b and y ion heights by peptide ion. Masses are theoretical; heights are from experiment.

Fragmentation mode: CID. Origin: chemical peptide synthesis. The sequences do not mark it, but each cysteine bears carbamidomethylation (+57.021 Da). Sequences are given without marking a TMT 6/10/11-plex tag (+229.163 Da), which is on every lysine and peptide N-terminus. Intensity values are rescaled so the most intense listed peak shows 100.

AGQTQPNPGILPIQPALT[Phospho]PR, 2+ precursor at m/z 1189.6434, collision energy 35
358.23 3 b2
453.19 3 y3
486.29 16 b3
566.27 3 y4
587.34 17 b4
593.32 5 y10^2+
637.31 23 y5
649.87 2 y11^2+
678.38 4 y12^2+
715.39 90 b5
726.90 5 y13^2+
734.36 27 y6
812.45 7 b6
832.45 10 y15^2+
862.42 10 y7
896.48 6 y16^2+
926.49 71 b7
947.00 7 y17^2+
975.50 41 y8
1011.03 9 y18^2+
1023.54 14 b8
1039.54 3 y19^2+
1072.56 57 y9
1080.56 26 b9
1193.65 21 b10
1298.72 8 y11
1306.73 100 b11
1355.74 25 y12
1403.78 3 b12
1452.80 32 y13
1516.87 19 b13
1566.84 33 y14
1644.93 50 b14
1663.89 27 y15
1791.95 2 y16
1813.02 4 b16
1893.00 1 y17
1926.10 5 b17

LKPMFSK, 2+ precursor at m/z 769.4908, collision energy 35
343.25 8 b1
376.28 14 y1
419.74 5 y5^2+
463.31 10 y2
464.81 3 b4^2+
538.34 2 b5^2+
581.86 2 b6^2+
598.37 23 y6^2+
610.38 9 y3
700.51 62 b2
741.42 8 y4
838.47 100 y5
928.61 5 b4
1075.67 9 b5
1162.71 5 b6
1195.73 13 y6

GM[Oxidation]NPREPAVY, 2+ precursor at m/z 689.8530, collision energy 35
281.15 3 y2
287.19 3 b1
401.22 6 b5^2+
434.23 24 b2
449.24 11 y4
465.74 20 b6^2+
514.26 1 b7^2+
548.27 15 b3
549.78 18 b8^2+
578.28 5 y5
599.32 100 b9^2+
645.32 2 b4
801.42 3 b5
831.44 27 y7
930.47 8 b6
945.48 6 y8
1092.51 2 y9
1098.56 2 b8
1197.62 2 b9

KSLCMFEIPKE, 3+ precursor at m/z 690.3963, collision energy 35
301.69 2 y3^2+
337.73 2 b2^2+
394.28 6 b3^2+
474.29 21 b4^2+
505.32 5 y2
539.81 25 b5^2+
587.43 2 b1
602.37 98 y3
613.35 32 b6^2+
641.82 19 y8^2+
674.46 1 b2
677.87 100 b7^2+
715.46 19 y4
734.41 71 b8^2+
787.54 2 b3
844.50 10 y5
947.57 4 b4
991.57 9 y6
1078.62 2 b5
1122.61 3 y7
1225.68 1 b6
1282.64 2 y8
1354.73 3 b7
1467.81 5 b8

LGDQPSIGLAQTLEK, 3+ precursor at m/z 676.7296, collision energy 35
343.25 5 b1
360.23 2 y4^2+
376.28 39 y1
424.26 4 y5^2+
459.78 2 y6^2+
505.32 100 y2
515.30 5 b3
516.32 2 y7^2+
544.83 4 y8^2+
601.37 5 y9^2+
618.40 46 y3
643.36 33 b4
644.89 9 y10^2+
693.41 2 y11^2+
719.45 19 y4
740.41 5 b5
827.45 46 b6
843.47 2 y14^2+
847.51 12 y5
918.55 5 y6
940.53 14 b7
997.55 11 b8
1088.65 2 y8
1110.64 9 b9
1181.67 7 b10

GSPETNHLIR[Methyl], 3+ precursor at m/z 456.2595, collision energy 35
189.13 43 y1
208.15 1 y3^2+
276.68 54 y4^2+
287.19 9 b1
302.22 60 y2
333.71 24 y5^2+
374.22 39 b2
384.23 46 y6^2+
415.30 100 y3
448.75 3 y7^2+
471.28 5 b3
476.74 66 b7^2+
497.28 11 y8^2+
533.28 51 b8^2+
540.79 25 y9^2+
552.36 58 y4
589.82 31 b9^2+
600.32 97 b4
666.40 28 y5
701.37 26 b5
767.45 14 y6
815.41 40 b6
896.49 2 y7
952.47 2 b7